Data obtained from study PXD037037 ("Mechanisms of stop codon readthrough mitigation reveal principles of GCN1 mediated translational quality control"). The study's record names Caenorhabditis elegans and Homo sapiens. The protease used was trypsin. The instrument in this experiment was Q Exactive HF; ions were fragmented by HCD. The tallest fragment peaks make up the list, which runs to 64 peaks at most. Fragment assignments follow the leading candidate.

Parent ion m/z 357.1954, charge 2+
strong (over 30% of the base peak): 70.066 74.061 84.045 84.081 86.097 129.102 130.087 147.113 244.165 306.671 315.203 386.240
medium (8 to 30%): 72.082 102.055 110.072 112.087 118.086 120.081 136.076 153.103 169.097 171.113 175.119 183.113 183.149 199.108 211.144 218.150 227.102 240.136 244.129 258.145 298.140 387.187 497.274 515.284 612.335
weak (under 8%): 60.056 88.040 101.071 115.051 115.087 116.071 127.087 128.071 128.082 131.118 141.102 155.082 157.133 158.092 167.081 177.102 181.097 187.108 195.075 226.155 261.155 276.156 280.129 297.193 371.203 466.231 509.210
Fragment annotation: 306.67: y6^2, 70.07: immonium P, 147.11: y1, 129.10: y1-H2O, 315.20: y3, 130.09: y1-NH3, 74.06: a1, 84.08: immonium K-NH3, 386.24: y4, 84.05: immonium E-H2O, 199.11: b2, 515.28: y5, 171.11: a2, 298.14: int(PEA), 258.15: y5^2, 102.06: immonium E, 227.10: int(PE), 169.10: int(AP), 612.34: y6, 218.15: y2, 240.14: int(APA), 497.27: y5-H2O, 141.10: int(AP-CO), 466.23: int(PEAPA), 280.13: int(PEA-H2O), 181.10: b2-H2O, 297.19: y3-H2O
Top hit: TPEAPAK (confident)
Modified residues: none; Error: +1.0 ppm; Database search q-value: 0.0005; From protein: MIF4G domain-containing protein (ifg-1, A0A486WX07); Residues the ladder does not order: none